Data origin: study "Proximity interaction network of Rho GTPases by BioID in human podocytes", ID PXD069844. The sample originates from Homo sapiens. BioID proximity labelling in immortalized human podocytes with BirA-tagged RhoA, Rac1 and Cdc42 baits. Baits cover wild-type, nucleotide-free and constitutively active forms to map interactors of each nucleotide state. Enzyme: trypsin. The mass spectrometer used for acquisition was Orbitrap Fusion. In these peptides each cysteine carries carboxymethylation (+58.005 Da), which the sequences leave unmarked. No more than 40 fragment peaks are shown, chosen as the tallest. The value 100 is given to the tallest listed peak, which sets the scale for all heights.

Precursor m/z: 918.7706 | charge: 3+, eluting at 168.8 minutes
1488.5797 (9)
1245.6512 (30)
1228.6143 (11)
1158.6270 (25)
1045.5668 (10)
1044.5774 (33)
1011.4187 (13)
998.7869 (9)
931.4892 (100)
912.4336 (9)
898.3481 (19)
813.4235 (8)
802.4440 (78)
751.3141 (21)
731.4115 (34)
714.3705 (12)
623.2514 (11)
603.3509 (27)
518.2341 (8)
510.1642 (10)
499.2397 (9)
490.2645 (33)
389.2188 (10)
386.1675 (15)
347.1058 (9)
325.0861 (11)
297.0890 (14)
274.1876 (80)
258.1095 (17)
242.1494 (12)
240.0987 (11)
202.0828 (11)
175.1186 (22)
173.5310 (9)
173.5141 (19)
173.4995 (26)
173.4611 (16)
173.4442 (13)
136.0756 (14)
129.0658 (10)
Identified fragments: imm(Y) = 136.0756; y1 = 175.1186; internal SN = 202.0828; internal QE-H2O = 240.0987; internal QL = 242.1494; internal QE = 258.1095; y2 = 274.1876; a2 = 297.0890; b2 = 325.0861; internal CGQ = 347.1058; internal QEQ = 386.1675; y3 = 389.2188; y4 = 490.2645; b4 = 510.1642; internal M[+15.9949]IQE = 518.2341; y5 = 603.3509; b5 = 623.2514; y6-NH3 = 714.3705; y6 = 731.4115; b6 = 751.3141; y7 = 802.4440; b7 = 898.3481; y8 = 931.4892; b8 = 1011.4187; y9 = 1044.5774; y10 = 1158.6270; y11-NH3 = 1228.6143; y11 = 1245.6512
Possible peptides: {"YCGQLQM[+15.9949]IQEQISNLEAQITDVR": "very strong"}
Chemical formula: C115H188N32O42S2
Theoretical neutral mass: 2753.3000 Da
Precursor mass error: -3.6 ppm
Explained intensity: 82%
Bond coverage: 17 of 22
Precursor neutral mass: 2753.290 Da
Order not fixed by the main ion series: Y1-C2, G3-Q4, Q9-I12